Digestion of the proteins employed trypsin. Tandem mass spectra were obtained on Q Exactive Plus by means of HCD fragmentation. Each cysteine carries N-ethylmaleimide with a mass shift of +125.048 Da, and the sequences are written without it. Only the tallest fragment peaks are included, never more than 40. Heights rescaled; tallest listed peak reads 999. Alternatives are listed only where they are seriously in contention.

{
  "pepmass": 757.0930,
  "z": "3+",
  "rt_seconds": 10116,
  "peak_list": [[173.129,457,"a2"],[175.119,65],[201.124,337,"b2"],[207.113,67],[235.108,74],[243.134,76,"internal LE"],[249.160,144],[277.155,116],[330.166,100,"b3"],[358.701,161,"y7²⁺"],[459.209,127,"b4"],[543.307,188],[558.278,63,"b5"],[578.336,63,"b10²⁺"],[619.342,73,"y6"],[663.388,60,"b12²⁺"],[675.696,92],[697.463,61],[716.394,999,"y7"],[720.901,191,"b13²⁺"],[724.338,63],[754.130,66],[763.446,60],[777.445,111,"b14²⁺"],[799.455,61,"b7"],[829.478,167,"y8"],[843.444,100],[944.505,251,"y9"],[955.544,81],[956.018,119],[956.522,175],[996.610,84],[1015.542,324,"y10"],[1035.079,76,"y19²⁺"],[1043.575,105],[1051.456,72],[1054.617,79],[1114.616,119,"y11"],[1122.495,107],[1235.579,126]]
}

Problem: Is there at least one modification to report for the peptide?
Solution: Modifications to report: none.

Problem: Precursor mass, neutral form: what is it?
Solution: The expression (m/z − 1.00728) × 3 evaluates to 2268.257 Da.

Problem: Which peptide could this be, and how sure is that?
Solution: SLEEVKLKEVVADLPSGLQSK (almost certain, 99%)

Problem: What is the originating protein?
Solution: RE10805p (CG7627-RA, B3DN70), residues 1201 to 1221 (shared; other genes: 2).

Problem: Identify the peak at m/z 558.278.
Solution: m/z 558.278 = b5; the first 5 residues (SLEEV), charge 1+.

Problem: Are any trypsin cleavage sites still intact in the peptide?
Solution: 2, located after K6 and K8.